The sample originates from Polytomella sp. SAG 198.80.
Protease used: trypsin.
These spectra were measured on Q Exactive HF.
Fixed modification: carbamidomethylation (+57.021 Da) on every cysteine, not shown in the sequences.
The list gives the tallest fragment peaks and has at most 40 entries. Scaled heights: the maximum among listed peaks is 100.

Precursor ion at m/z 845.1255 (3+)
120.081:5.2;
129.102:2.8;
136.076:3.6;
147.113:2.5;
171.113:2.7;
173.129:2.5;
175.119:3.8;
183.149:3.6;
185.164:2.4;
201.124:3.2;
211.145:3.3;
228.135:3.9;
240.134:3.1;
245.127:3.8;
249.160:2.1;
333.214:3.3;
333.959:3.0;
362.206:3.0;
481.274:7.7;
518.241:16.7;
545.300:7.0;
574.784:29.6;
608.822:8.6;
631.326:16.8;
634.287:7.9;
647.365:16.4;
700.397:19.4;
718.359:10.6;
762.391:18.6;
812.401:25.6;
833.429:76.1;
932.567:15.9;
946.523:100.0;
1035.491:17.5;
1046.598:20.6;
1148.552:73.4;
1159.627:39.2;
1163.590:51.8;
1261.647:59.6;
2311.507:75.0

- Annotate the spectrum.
    147.113 y1 +K
  333.214 y3 +SV
  647.365 y6 +NSL
  762.391 y7 +D
  833.429 y8 +A
  946.523 y9 +L
  1159.627 y11 +NV
  211.145 b2 +IP
  700.397 b6
  1148.552 b10
  574.784 b10++
  1261.647 b11 +I
  631.326 b11++
  129.102 y1-H2O
  183.149 a2
  173.129 internal SL-CO
  201.124 internal SL
  228.135 internal LN
  245.127 internal PF
  120.081 immonium F

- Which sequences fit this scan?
  IPFDKVFADDILNVLADNSLSVK
Confidence: very strong
Next best: nothing close

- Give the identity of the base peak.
  At m/z 946.523: y9, corresponding to the last 9 residues (LADNSLSVK), charge 1+.

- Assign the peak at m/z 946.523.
  m/z 946.523 is identified as y9, representing the last 9 residues (LADNSLSVK), charge 1+.

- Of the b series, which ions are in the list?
  b2, b6, b10 and b11.

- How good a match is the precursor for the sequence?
  The theoretical value, m/z 845.1231, yields a relative error of +2.8 ppm.